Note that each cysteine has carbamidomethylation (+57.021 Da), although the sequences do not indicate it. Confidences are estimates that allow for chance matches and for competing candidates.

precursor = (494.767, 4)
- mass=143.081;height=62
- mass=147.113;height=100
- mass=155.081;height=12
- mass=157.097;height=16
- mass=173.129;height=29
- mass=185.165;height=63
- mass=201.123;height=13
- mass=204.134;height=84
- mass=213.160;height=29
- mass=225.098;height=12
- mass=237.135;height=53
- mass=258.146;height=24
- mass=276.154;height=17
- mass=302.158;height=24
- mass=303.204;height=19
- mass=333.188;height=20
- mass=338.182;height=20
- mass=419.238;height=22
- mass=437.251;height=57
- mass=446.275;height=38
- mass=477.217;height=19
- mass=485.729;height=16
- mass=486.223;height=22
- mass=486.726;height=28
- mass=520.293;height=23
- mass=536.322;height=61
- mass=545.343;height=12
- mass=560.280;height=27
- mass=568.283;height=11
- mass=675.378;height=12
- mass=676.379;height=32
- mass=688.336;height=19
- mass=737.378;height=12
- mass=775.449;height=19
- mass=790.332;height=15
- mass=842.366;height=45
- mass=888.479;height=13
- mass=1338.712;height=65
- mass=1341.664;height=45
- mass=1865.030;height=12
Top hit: VHTVVVSTQHSPDVTLEK (fairly high, 90%)
Calculated monoisotopic mass: 1975.0375 Da
Matched intensity: 33%
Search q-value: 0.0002
Protein match: Probable S-adenosylmethionine synthase 1 (sams-1, O17680)
Organism: Caenorhabditis elegans
Stretches of unproven order: V1-H2, S7-L16
Identified fragments: {"147.113": "y1", "237.135": "b2", "258.146": "y2-18", "276.154": "y2", "338.182": "b3", "419.238": "b4-18", "437.251": "b4", "536.322": "b5", "1341.664": "y12"}

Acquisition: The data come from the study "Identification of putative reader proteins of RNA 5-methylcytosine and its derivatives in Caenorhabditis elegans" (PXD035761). Sample origin: Caenorhabditis elegans. The digest was prepared with trypsin. The instrument in this experiment was Q Exactive. Fragment peaks have been charge-reduced to 1+ wherever their charge could be determined.